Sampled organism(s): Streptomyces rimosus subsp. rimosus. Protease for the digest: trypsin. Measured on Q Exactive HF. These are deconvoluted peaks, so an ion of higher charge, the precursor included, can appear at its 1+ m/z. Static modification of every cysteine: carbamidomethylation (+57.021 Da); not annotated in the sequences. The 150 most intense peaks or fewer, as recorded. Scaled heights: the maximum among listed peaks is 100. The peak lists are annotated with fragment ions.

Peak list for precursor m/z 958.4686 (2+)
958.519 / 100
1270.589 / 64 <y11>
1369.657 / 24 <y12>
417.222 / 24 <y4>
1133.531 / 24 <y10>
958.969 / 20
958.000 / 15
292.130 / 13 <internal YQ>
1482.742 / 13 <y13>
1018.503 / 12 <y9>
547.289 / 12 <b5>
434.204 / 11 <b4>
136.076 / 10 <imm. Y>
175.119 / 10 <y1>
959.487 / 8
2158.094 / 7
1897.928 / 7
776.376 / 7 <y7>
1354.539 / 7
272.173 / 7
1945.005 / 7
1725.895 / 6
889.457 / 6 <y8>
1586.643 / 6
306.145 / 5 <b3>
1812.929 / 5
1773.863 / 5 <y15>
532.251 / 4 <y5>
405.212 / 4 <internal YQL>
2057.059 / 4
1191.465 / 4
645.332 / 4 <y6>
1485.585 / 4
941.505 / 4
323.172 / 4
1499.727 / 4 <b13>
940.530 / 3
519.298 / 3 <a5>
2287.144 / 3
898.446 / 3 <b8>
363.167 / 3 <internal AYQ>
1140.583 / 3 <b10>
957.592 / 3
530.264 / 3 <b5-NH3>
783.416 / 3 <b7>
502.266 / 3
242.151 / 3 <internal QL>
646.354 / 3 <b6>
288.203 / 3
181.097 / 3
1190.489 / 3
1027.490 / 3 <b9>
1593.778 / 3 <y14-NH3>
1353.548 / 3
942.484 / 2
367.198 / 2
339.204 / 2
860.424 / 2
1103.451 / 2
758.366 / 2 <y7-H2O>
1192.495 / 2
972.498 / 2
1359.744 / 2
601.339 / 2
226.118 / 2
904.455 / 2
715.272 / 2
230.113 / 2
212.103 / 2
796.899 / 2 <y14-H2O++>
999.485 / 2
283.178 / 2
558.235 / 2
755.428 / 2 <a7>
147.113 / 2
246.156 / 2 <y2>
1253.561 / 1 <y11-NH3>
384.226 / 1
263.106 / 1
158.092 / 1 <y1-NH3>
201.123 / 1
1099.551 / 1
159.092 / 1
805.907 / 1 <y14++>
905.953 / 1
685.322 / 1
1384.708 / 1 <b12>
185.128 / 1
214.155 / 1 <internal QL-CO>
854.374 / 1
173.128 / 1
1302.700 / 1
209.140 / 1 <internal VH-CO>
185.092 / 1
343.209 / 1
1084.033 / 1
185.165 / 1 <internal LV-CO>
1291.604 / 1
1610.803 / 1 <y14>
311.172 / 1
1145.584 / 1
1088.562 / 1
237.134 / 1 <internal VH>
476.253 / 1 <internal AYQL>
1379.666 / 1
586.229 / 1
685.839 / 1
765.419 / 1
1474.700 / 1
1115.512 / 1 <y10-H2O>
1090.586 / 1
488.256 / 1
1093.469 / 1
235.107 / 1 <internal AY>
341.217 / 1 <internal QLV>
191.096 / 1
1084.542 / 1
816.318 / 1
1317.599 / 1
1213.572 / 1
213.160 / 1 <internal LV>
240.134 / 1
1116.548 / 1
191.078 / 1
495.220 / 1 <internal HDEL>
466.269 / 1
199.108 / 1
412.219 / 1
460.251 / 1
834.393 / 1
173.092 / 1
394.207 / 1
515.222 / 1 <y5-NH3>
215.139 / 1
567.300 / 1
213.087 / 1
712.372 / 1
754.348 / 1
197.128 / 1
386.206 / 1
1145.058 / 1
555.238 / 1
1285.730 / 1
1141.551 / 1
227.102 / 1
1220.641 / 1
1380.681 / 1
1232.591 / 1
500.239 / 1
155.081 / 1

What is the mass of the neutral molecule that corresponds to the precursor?
Applying (m/z − 1.00728) × 2 yields 1914.923 Da.

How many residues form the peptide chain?
17 amino acid residues.

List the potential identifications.
AAYQLVHDELMLDGNAR 0.99

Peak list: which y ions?
y1, y2, y4, y5, y6, y7, y8, y9, y10, y11, y12, y13, y14 and y15.

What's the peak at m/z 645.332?
The peak at m/z 645.332 is assigned to y6, which represents the last 6 residues (LDGNAR), charge 1+.

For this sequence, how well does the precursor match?
Using the theoretical m/z of 958.4702, one obtains an error of -1.6 ppm.